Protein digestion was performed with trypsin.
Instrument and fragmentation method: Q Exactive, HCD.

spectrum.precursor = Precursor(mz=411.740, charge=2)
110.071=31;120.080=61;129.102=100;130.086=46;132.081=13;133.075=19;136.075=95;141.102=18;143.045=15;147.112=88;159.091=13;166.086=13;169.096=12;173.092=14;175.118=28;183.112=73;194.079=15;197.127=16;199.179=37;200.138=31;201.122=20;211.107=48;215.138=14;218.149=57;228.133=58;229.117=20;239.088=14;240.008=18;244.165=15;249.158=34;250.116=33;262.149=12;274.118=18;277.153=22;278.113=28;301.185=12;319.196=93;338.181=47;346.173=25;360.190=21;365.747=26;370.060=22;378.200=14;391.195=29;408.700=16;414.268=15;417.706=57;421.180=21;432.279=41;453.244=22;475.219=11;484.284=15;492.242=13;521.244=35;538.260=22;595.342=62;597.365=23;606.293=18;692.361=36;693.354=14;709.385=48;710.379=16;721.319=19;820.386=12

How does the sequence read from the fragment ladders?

The 2+ precursor at m/z 411.740 corresponds to a neutral mass of 821.465 Da.

y series, read from the C-terminus, starting from water plus a proton (19.018):
y1 147.112: +128.094 = K
y2 218.149: +71.037 = A
y3 319.196: +101.047 = T
y4 432.279: +113.083 = L/I
y5 595.342: +163.063 = Y
y6 709.385: +114.043 = N
Last y -> MH+ (whole peptide): 113.09 = L/I

b series | from N-terminus | start H+ (1.007):
b2 228.133: +227.126 = a gap (could be A + R, or L/I + N, or Q + V, in either order)
b3 391.195: +163.062 = Y

Assigned peptide LNYLTAK, theoretical mass 821.465 Da. These steps cannot tell L from I.

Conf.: 0.99
Labelled peaks:
129.102: y1-H2O
136.075: Y immonium
319.196: y3
147.112: y1
595.342: y5
228.133: b2
218.149: y2
211.107: b2-NH3
709.385: y6
130.086: y1-NH3
432.279: y4
692.361: y6-NH3
200.138: a2
391.195: b3
360.190: int(YLT-H2O)
201.122: y2-NH3
414.268: y4-H2O
378.200: int(YLT)
492.242: int(NYLT)
301.185: y3-H2O